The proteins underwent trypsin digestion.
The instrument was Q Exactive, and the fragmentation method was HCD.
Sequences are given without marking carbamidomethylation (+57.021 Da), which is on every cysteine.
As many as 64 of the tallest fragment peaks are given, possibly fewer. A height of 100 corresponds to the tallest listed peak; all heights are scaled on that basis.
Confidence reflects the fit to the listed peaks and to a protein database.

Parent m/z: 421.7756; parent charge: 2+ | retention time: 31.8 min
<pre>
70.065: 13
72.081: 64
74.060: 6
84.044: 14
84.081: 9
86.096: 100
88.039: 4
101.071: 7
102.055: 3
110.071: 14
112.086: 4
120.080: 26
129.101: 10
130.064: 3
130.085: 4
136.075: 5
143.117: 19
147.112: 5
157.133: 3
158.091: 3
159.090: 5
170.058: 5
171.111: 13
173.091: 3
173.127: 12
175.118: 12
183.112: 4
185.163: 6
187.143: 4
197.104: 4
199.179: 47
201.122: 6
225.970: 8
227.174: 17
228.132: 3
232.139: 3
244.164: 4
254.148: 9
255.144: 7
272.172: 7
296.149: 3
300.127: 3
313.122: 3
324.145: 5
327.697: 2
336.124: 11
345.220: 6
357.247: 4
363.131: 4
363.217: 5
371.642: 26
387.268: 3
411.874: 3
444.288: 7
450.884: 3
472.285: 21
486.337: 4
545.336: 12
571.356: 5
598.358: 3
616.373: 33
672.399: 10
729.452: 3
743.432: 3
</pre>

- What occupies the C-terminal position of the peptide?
  The residue is arginine (R).

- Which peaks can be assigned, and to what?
  y1 at 175.12 | y2 at 232.14 | y3 at 345.22 | y4 at 444.29 | y5 at 545.34 | y6 at 616.37 | y7 at 729.45 | b2 at 227.17 | y1-NH3 at 158.09 | y6-H2O at 598.36 | a2 at 199.18 | int(LG-CO) at 143.12 | int(LG) at 171.11 | int(AT) at 173.09 | int(TV-CO) at 173.13 | int(TV-H2O) at 183.11 | int(TV) at 201.12 | immonium V at 72.08 | immonium T at 74.06 | immonium L/I at 86.10 | immonium R-NH3 at 112.09

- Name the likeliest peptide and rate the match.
  LLATVLGR (prob. 0.99)